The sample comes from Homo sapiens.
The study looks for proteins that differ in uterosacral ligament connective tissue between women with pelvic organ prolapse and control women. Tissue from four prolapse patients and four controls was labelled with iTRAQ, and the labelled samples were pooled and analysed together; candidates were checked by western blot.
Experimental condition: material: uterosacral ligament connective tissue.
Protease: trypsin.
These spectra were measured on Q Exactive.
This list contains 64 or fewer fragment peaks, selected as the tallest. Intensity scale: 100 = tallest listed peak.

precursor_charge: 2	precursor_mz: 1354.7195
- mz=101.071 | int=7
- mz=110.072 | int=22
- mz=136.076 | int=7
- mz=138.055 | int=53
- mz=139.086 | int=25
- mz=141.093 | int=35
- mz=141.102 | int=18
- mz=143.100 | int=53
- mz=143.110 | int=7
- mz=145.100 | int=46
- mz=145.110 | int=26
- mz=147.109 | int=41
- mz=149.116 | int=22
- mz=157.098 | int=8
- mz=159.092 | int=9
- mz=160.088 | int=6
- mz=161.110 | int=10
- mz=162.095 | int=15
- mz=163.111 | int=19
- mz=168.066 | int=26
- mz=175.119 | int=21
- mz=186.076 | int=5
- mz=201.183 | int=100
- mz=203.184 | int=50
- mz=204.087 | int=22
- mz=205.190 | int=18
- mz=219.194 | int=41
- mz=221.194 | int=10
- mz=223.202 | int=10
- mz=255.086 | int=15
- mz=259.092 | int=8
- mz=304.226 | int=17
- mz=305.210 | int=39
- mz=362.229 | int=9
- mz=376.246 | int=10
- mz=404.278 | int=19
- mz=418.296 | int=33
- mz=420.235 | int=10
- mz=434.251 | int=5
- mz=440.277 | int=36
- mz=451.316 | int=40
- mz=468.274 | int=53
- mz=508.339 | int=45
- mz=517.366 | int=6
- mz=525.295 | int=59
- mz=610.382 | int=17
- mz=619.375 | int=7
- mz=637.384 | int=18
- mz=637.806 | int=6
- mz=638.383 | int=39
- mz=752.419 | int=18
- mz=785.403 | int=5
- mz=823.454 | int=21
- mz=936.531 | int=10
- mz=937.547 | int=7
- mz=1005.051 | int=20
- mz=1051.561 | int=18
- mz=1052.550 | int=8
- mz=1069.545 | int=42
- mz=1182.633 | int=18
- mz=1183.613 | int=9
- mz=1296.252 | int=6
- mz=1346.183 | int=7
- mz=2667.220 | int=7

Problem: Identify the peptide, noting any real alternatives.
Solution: (+304.21)-YGINTTDIFQTVDLWEGK(+304.21) (confident, 99%)

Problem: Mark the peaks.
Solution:
  101.071 imm. Q
  136.076 imm. Y
  159.092 imm. W
  305.210 whole tag
  440.277 a1+
  451.316 y1+
  468.274 b1+
  508.339 y2+
  525.295 b2+
  610.382 a3+
  619.375 y3-H2O+
  637.384 y3+
  638.383 b3+
  752.419 b4+
  823.454 y4+
  936.531 y5+
  1051.561 y6+
  1069.545 b7+
  1182.633 b8+

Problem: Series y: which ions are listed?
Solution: y1, y2, y3, y4, y5 and y6.

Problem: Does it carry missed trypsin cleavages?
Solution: Zero missed sites.

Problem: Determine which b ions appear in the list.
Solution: b1, b2, b3, b4, b7 and b8.